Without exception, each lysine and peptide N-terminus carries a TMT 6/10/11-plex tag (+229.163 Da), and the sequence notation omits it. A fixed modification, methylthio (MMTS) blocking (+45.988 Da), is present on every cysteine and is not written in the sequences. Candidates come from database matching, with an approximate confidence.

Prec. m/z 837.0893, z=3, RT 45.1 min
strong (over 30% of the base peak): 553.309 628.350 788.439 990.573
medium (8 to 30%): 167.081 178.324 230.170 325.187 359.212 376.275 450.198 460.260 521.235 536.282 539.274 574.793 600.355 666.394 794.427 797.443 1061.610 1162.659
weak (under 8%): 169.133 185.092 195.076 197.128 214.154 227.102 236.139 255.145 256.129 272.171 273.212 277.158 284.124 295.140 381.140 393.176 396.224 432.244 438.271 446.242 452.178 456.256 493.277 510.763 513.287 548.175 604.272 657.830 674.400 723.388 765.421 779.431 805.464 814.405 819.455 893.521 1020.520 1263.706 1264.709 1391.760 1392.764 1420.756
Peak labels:
| m/z | ion |
|---|---|
| 272.17 | y2 +PR |
| 456.26 | y4 +PS |
| 553.31 | y5 +P |
| 277.16 | y5++ |
| 666.39 | y6 +I |
| 893.52 | y8 +VQ |
| 990.57 | y9 +P |
| 1061.61 | y10 +A |
| 1162.66 | y11 +T |
| 1263.71 | y12 +T |
| 1391.76 | y14 +GA |
| 359.21 | b1 +E |
| 460.26 | b2 +T |
| 628.35 | b4 +PA |
| 255.15 | y2-NH3 |
| 536.28 | y5-NH3 |
| 325.19 | y6-NH3++ |
| 794.43 | b6-H3PO4 |
| 1020.52 | b8-H3PO4 |
| 600.36 | a4 |
| 167.08 | internal PS-H2O |
| 169.13 | internal PV-CO |
| 185.09 | internal PS |
| 197.13 | internal PV |
| 227.10 | internal PE |
| 284.12 | internal PEG |
| 396.22 | internal APVQ |
| 438.27 | internal PVQI |
| 548.18 | internal PS[+79.9663]PEG |
| 230.17 | cleaved tag |
| 1264.71 | y12 isotope |
| 1392.76 | y14 isotope |
Proposed peptides:
1. ETPAPS[+79.9663]PEGATTAPVQIPPSPR, probability 99%
Chemical formula: C104[13C]4H175N27[15N]O38P | Calculated monoisotopic mass: 2508.2464 Da | Error: -0.1 ppm | Intensity explained: 63% | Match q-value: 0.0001 | Protein match: Nascent polypeptide-associated complex subunit alpha, muscle-specific form (Naca, P70670) | Position in protein: 1363-1384 | Observed mass: 2508.246 Da | Residues whose order the peaks leave open: P3-A4, P5-E8, G9-A10, V15-Q16, P19-S20, P21-R22

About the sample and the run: The sample under study is from Mus musculus. Sample conditions: strain: C57BL/6J; material: quadriceps muscle; extract: TiO2 phosphopeptide enrichment (acetyl-lysine flow-through); sex: male; mixed groups: young, aged, aged + Corylin, pooled reference. The sample was digested using trypsin. Spectrometer: Orbitrap Fusion Lumos.